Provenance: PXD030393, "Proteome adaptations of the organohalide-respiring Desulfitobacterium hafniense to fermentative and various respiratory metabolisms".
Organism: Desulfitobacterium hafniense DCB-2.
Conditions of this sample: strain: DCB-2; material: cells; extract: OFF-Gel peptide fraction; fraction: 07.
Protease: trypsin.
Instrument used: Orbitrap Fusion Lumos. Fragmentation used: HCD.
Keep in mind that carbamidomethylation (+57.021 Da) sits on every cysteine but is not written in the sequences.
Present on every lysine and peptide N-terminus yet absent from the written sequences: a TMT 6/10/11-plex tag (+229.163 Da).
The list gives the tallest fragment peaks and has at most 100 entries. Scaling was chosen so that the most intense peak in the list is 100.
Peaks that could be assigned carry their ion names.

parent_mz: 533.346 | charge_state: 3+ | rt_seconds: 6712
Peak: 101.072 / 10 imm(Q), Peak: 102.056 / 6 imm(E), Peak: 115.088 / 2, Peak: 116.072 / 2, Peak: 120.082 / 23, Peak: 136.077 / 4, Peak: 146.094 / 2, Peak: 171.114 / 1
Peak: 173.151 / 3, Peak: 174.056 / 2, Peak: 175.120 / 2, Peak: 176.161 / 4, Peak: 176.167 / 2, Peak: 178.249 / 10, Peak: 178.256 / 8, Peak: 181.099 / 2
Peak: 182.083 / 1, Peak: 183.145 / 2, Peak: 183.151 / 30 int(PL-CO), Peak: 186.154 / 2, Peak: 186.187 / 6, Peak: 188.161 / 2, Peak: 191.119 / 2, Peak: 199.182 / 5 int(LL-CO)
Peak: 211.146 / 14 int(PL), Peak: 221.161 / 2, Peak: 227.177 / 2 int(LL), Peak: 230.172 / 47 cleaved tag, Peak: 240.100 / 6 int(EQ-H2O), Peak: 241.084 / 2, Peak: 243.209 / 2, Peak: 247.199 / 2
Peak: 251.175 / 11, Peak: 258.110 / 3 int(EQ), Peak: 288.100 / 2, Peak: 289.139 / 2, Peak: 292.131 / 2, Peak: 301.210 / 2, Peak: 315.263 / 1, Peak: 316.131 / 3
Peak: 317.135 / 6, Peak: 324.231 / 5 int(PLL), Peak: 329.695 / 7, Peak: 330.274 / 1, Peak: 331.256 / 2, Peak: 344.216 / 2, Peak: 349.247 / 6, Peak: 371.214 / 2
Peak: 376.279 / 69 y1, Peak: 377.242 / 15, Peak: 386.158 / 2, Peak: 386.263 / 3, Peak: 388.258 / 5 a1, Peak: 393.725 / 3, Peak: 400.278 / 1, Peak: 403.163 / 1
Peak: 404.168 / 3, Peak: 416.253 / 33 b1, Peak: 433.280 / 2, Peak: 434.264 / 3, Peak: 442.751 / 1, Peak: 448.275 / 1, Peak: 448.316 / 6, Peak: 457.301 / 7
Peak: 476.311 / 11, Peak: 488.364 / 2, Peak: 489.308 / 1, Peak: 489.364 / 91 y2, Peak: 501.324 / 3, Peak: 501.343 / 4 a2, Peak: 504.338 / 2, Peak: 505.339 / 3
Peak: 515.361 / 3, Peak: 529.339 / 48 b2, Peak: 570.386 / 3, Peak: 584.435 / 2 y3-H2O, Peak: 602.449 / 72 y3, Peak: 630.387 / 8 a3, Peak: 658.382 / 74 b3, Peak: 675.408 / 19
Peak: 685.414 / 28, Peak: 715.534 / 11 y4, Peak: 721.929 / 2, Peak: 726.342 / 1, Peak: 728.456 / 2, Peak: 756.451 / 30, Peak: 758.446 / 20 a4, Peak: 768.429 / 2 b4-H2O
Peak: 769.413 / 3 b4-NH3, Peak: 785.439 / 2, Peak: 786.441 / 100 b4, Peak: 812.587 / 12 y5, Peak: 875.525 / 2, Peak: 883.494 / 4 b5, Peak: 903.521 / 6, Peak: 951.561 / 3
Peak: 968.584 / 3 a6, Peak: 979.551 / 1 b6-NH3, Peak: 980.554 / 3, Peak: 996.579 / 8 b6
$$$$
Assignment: WIEQPLLLK (prob. 0.99)
PTMs: only the fixed ones | Matched intensity: 69% | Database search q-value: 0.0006 | From protein: DNA mismatch repair protein MutS (mutS, Q24X61) | Position in protein: 305-313 | Observed mass: 1597.016 Da